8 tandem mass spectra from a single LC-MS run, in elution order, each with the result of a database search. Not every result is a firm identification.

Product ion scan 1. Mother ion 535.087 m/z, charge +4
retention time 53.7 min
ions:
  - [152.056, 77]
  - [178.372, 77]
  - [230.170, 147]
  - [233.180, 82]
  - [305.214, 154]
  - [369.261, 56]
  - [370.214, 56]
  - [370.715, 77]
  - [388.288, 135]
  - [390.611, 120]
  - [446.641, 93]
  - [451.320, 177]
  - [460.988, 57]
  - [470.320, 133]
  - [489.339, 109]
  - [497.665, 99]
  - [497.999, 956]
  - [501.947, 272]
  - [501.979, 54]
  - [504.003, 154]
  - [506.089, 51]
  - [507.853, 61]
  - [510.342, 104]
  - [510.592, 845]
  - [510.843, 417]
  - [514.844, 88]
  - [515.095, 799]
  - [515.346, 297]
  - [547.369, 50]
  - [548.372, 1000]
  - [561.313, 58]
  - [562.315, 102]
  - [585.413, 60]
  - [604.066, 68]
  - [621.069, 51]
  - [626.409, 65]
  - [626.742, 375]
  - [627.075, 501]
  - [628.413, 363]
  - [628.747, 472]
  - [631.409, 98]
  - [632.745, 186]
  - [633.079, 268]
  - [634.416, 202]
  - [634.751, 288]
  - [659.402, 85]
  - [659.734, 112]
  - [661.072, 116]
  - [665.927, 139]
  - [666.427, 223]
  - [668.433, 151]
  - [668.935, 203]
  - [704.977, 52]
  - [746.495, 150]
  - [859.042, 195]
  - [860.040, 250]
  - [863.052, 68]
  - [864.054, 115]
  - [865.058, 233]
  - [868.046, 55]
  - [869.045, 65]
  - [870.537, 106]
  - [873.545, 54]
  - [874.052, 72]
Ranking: {"(tmtpro)-K(tmtpro)K(tmtpro)PAAT(ph)PK(tmtpro)": 0.99}
Modifications: a TMTpro tag on the N-terminus, a TMTpro tag on K1, a TMTpro tag on K2, phosphorylation on T6 and a TMTpro tag on K8; Bonds covered: 6 of 7; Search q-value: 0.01
What each peak is:
| m/z | ion |
|---|---|
| 451.320 | y1 |
| 548.372 | y2 |
| 369.261 | b1(2+) |
| 585.413 | b2(2+) |
| 390.611 | b2(3+) |
| 446.641 | b4(3+) |
| 704.977 | b5(2+) |
| 470.320 | b5(3+) |
| 631.409 | y3-98 |
| 870.537 | y6-98 |
| 746.495 | b6-98(2+) |
| 510.592 | precursor-98(4+) |
| 305.214 | tag ion |
| 510.843 | precursor-98(4+) 13C |

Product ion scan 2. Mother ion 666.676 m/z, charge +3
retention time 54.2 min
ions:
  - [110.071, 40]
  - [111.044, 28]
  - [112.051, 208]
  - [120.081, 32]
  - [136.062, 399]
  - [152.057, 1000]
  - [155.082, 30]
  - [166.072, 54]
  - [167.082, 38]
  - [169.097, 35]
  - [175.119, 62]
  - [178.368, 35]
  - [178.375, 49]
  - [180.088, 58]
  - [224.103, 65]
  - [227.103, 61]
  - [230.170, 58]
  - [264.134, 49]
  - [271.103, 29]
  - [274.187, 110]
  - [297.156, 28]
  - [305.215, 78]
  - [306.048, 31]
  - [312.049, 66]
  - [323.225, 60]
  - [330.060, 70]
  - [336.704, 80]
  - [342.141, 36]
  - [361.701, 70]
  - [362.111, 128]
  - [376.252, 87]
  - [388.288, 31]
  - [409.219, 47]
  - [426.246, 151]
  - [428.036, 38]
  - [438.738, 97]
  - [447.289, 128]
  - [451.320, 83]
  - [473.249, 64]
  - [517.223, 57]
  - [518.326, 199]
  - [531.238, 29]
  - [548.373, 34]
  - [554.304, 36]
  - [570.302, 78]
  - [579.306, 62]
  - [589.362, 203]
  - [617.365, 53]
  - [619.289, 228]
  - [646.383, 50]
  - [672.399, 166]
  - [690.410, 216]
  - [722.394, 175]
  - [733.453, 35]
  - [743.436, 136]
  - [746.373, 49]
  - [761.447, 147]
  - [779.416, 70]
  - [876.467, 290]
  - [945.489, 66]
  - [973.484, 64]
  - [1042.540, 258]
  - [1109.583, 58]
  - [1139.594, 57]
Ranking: {"(tmtpro)-AAAATAPPS(ph)PGPAQPGPR": 0.99}
Modifications: a TMTpro tag on the N-terminus and phosphorylation on S9; Bonds covered: 12 of 17; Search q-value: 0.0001
What each peak is:
| m/z | ion |
|---|---|
| 175.119 | y1 |
| 426.246 | y4 |
| 554.304 | y5 |
| 722.394 | y7 |
| 361.701 | y7(2+) |
| 779.416 | y8 |
| 876.467 | y9 |
| 438.738 | y9(2+) |
| 619.289 | y12(2+) |
| 376.252 | b1 |
| 447.289 | b2 |
| 518.326 | b3 |
| 589.362 | b4 |
| 690.410 | b5 |
| 761.447 | b6 |
| 409.219 | y4-17 |
| 945.489 | y10-98 |
| 473.249 | y10-98(2+) |
| 1042.540 | y11-98 |
| 1139.594 | y12-98 |
| 570.302 | y12-98(2+) |
| 672.399 | b5-18 |
| 743.436 | b6-18 |
| 733.453 | a6 |
| 155.082 | internal PG |
| 169.097 | internal AP |
| 297.156 | internal PAQ |
| 362.111 | internal PPS(ph) |
| 305.215 | tag ion |

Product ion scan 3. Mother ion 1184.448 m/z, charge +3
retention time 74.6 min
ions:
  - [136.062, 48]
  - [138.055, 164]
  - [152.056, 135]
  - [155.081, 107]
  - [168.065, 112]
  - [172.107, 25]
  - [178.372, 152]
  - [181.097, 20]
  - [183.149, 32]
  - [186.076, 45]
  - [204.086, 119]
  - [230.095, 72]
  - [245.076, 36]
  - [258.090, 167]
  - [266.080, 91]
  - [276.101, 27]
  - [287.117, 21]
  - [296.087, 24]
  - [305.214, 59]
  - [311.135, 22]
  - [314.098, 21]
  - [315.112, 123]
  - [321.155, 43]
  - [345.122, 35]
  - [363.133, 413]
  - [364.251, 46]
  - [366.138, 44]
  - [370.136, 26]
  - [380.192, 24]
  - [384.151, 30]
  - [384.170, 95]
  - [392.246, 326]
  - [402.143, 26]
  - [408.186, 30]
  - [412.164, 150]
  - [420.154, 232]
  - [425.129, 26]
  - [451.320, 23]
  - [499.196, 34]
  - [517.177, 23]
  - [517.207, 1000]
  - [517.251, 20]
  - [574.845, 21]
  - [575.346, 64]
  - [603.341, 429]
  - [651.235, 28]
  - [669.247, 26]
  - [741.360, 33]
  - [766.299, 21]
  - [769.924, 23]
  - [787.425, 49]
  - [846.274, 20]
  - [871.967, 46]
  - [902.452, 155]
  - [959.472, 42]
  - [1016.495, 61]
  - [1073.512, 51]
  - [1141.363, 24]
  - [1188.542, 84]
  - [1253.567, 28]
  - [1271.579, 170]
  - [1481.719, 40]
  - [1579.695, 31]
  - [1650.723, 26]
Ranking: {"(tmtpro)-SPNPSDGGGDT(ph)PLAQS(ph)DEEDGDDGGAEPGPC(cam)S": 0.90}
Modifications: a TMTpro tag on the N-terminus, phosphorylation on T11, phosphorylation on S16 and carbamidomethylation on C31; Bonds covered: 14 of 31; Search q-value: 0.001
What each peak is:
| m/z | ion |
|---|---|
| 266.080 | y2 |
| 363.133 | y3 |
| 420.154 | y4 |
| 517.207 | y5 |
| 392.246 | b1 |
| 603.341 | b3 |
| 787.425 | b5 |
| 902.452 | b6 |
| 959.472 | b7 |
| 1016.495 | b8 |
| 1073.512 | b9 |
| 1188.542 | b10 |
| 1579.695 | b13 |
| 1650.723 | b14 |
| 345.122 | y3-18 |
| 402.143 | y4-18 |
| 499.196 | y5-18 |
| 1271.579 | b11-98 |
| 1481.719 | b13-98 |
| 364.251 | a1 |
| 575.346 | a3 |
| 155.081 | internal PG |
| 230.095 | internal PC(cam)-28 |
| 245.076 | internal DE |
| 258.090 | internal PC(cam) |
| 315.112 | internal GPC(cam) |
| 412.164 | internal PGPC(cam) |
| 305.214 | tag ion |

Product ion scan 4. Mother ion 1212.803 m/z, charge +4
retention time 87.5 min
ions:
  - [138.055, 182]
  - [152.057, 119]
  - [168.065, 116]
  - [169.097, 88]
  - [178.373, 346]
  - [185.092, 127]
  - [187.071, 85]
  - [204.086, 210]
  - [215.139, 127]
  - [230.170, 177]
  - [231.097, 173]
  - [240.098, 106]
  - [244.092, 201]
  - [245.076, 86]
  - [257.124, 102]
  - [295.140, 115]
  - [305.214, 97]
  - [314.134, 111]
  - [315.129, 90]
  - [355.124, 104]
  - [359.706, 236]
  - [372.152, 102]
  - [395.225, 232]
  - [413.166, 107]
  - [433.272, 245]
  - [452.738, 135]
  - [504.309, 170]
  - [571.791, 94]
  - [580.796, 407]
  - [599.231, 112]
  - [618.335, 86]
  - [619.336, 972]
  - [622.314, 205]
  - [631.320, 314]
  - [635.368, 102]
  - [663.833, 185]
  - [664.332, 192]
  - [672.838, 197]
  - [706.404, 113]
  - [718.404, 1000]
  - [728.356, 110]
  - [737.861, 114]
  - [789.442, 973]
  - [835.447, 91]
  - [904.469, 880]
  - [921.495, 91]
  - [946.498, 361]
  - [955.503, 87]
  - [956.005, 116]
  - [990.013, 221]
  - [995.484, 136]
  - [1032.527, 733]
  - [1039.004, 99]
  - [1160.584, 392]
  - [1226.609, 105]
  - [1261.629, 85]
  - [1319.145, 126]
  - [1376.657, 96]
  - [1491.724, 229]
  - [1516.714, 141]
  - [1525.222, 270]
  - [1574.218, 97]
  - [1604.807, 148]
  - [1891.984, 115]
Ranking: {"(tmtpro)-QADVADQQTTELPAENGETENQS(ph)PASEEEK(tmtpro)EAK(tmtpro)S(ph)D": 0.65, "(tmtpro)-QADVADQQTTELPAENGETENQSPAS(ph)EEEK(tmtpro)EAK(tmtpro)S(ph)D": 0.30}
What each peak is (top candidate):
| m/z | ion |
|---|---|
| 433.272 | b1 |
| 504.309 | b2 |
| 619.336 | b3 |
| 718.404 | b4 |
| 789.442 | b5 |
| 904.469 | b6 |
| 1032.527 | b7 |
| 1160.584 | b8 |
| 1261.629 | b9 |
| 1491.724 | b11 |
| 1604.807 | b12 |
| 1516.714 | b33(3+) |
| 635.368 | y3-98 |
| 706.404 | y4-98 |
| 835.447 | y5-98 |
| 955.503 | y12-98(2+) |
| 995.484 | y12-18(2+) |
| 1039.004 | y13-98(2+) |
| 169.097 | internal PA |
| 187.071 | internal AD |
| 231.097 | internal TE |
| 244.092 | internal DQ |
| 257.124 | internal QQ |
| 315.129 | internal ADQ |
| 372.152 | internal DQQ |
| 305.214 | tag ion |
| 956.005 | y12-98(2+) 13C |

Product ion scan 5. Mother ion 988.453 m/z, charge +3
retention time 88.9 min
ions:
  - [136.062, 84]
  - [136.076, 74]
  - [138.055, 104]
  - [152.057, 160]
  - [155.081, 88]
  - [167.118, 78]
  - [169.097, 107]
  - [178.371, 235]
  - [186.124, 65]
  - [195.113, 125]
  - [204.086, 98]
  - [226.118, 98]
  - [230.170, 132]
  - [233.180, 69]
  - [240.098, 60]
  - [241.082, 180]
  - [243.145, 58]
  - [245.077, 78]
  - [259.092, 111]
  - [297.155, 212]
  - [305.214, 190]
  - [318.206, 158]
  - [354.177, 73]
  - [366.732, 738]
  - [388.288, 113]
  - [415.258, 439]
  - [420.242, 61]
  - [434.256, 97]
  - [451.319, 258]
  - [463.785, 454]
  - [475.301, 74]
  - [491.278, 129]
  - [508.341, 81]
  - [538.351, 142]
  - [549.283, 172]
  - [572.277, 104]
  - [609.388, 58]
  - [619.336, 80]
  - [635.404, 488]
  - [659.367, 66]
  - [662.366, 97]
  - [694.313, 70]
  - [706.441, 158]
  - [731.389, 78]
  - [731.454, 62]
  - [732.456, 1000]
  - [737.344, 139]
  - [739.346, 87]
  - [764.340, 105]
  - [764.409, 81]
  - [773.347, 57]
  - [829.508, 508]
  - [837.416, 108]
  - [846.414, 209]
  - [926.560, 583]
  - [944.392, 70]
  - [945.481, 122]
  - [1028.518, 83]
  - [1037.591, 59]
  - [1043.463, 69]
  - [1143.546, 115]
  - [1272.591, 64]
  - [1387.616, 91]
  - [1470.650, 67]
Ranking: {"(tmtpro)-EDLS(ph)DVTDEDT(ph)GPAQPPPPSK(tmtpro)": 0.50, "(tmtpro)-EDLS(ph)DVT(ph)DEDTGPAQPPPPSK(tmtpro)": 0.50}
What each peak is (top candidate):
| m/z | ion |
|---|---|
| 451.319 | y1 |
| 538.351 | y2 |
| 635.404 | y3 |
| 318.206 | y3(2+) |
| 732.456 | y4 |
| 366.732 | y4(2+) |
| 829.508 | y5 |
| 415.258 | y5(2+) |
| 926.560 | y6 |
| 463.785 | y6(2+) |
| 434.256 | b1 |
| 549.283 | b2 |
| 662.366 | b3 |
| 944.392 | b5 |
| 1043.463 | b6 |
| 1037.591 | y7-17 |
| 731.389 | b4-98 |
| 846.414 | b5-98 |
| 945.481 | b6-98 |
| 155.081 | internal GP |
| 167.118 | internal PP-28 |
| 169.097 | internal PA |
| 195.113 | internal PP |
| 226.118 | internal QP |
| 245.077 | internal DE |
| 297.155 | internal PAQ |
| 354.177 | internal GPAQ |
| 305.214 | tag ion |

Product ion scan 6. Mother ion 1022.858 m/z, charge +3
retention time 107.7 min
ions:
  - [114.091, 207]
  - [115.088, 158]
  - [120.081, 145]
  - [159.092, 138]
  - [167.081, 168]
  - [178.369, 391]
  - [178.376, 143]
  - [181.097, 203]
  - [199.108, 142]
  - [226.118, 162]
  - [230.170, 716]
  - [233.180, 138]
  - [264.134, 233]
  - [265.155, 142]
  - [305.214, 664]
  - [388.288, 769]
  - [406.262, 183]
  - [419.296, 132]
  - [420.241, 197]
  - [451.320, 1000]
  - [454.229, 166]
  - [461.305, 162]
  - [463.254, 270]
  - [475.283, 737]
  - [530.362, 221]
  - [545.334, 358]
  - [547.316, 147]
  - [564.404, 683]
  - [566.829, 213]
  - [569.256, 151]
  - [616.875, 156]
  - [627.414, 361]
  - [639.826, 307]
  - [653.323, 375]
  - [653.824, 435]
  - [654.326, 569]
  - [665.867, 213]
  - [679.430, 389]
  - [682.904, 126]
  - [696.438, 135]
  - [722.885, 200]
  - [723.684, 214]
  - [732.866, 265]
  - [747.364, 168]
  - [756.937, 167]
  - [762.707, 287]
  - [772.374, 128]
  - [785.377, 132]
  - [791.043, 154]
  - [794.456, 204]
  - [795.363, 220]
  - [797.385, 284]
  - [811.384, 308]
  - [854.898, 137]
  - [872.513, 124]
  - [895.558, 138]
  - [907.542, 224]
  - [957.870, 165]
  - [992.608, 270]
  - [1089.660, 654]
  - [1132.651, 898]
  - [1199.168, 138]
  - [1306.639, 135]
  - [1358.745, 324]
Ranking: {"(tmtpro)-TS(ph)PLK(tmtpro)DNPS(ph)PEPQLDDIK(tmtpro)": 0.98}
Modifications: a TMTpro tag on the N-terminus, phosphorylation on S2, a TMTpro tag on K5, phosphorylation on S9 and a TMTpro tag on K18; Bonds covered: 10 of 17; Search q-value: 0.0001
What each peak is:
| m/z | ion |
|---|---|
| 451.320 | y1 |
| 564.404 | y2 |
| 679.430 | y3 |
| 794.456 | y4 |
| 907.542 | y5 |
| 1132.651 | y7 |
| 566.829 | y7(2+) |
| 1358.745 | y9 |
| 406.262 | b1 |
| 665.867 | b6(2+) |
| 722.885 | b7(2+) |
| 475.283 | b2-98 |
| 616.875 | b6-98(2+) |
| 454.229 | internal PQLD |
| 569.256 | internal PQLDD |
| 872.513 | internal PLK(tmtpro)DN |
| 305.214 | tag ion |

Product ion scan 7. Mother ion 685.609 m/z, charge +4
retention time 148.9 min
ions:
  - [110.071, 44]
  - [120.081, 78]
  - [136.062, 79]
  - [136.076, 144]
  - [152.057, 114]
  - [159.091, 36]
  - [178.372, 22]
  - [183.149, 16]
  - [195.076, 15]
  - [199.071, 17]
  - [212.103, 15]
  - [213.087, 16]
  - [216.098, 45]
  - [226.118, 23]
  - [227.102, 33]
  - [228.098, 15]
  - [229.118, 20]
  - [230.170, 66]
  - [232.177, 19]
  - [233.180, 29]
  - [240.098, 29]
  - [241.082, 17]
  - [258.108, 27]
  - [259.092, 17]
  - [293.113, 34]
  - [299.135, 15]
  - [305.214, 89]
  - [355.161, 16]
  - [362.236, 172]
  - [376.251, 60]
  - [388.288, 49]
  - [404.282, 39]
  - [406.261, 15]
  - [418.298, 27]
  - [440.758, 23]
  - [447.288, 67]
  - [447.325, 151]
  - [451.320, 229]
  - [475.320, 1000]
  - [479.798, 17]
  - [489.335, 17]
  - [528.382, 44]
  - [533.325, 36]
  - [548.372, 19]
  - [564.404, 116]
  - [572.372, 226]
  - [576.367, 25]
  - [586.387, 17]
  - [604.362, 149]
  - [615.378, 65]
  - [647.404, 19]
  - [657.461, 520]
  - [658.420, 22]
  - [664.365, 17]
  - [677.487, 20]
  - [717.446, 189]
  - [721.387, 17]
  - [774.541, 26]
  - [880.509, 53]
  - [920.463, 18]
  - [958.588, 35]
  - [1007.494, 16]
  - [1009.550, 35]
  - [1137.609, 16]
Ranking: {"(tmtpro)-AIDIYEQVGTSAMDS(ph)PLLK(tmtpro)": 0.95}
Modifications: a TMTpro tag on the N-terminus, phosphorylation on S15 and a TMTpro tag on K19; Bonds covered: 11 of 18
What each peak is:
| m/z | ion |
|---|---|
| 451.320 | y1 |
| 564.404 | y2 |
| 677.487 | y3 |
| 774.541 | y4 |
| 376.251 | b1 |
| 489.335 | b2 |
| 604.362 | b3 |
| 717.446 | b4 |
| 880.509 | b5 |
| 1009.550 | b6 |
| 1137.609 | b7 |
| 958.588 | y6-98 |
| 479.798 | y6-98(2+) |
| 576.367 | a3 |
| 136.076 | imm Y |
| 305.214 | tag ion |

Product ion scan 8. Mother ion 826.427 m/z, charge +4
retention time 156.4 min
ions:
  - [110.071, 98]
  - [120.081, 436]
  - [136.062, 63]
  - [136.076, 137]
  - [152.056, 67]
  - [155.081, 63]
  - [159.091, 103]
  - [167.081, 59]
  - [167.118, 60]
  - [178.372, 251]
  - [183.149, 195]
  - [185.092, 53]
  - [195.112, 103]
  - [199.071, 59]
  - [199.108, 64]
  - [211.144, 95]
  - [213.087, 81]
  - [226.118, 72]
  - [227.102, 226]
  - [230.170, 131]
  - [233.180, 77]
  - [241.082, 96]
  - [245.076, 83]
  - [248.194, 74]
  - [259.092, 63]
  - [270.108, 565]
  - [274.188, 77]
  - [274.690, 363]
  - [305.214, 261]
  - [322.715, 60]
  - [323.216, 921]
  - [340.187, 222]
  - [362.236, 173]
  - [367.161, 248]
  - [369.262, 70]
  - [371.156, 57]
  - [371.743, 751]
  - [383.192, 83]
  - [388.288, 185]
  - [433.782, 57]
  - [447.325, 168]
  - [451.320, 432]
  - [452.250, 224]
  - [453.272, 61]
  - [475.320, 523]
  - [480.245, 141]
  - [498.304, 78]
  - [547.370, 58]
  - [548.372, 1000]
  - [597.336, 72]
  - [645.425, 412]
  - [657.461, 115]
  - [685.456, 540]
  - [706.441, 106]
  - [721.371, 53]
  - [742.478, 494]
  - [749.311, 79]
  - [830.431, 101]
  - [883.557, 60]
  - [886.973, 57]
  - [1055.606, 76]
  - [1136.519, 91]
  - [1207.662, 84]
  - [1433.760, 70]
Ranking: {"(tmtpro)-GIPLPTGDT(ph)S(ph)PEPELLPGDPLPPPK(tmtpro)": 0.90}
Modifications: a TMTpro tag on the N-terminus, phosphorylation on T9, phosphorylation on S10 and a TMTpro tag on K25; Bonds covered: 9 of 24; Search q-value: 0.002
What each peak is:
| m/z | ion |
|---|---|
| 451.320 | y1 |
| 548.372 | y2 |
| 274.690 | y2(2+) |
| 645.425 | y3 |
| 323.216 | y3(2+) |
| 742.478 | y4 |
| 371.743 | y4(2+) |
| 362.236 | b1 |
| 475.320 | b2 |
| 685.456 | b4 |
| 883.557 | b6 |
| 1055.606 | b8 |
| 447.325 | a2 |
| 657.461 | a4 |
| 155.081 | internal PG |
| 167.118 | internal PP-28 |
| 183.149 | internal IP-28 |
| 185.092 | internal DP-28 |
| 195.112 | internal PP |
| 199.108 | internal PT |
| 211.144 | internal IP |
| 213.087 | internal DP |
| 227.102 | internal PE |
| 270.108 | internal PGD |
| 340.187 | internal PEL |
| 367.161 | internal PGDP |
| 371.156 | internal PTGD |
| 383.192 | internal LPGD |
| 453.272 | internal PELL |
| 480.245 | internal PGDPL |
| 305.214 | tag ion |

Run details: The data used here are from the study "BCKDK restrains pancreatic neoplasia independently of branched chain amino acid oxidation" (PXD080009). Organism(s): Mus musculus. Mouse pancreas tissue from a KRAS G12D PanIN model was analysed to study the role of BCKDK and BCKDH complex loss in pancreatic neoplasia. Phosphopeptides were enriched and quantified with TMT 16-plex labelling. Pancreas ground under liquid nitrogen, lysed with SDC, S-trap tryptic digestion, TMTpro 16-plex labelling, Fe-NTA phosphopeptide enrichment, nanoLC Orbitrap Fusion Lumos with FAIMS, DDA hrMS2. Recorded for this sample: material: pancreas tissue; extract: phosphopeptide enrichment (Fe-NTA). The digest was prepared with trypsin. Fragmentation by HCD; spectra measured on Orbitrap Fusion Lumos.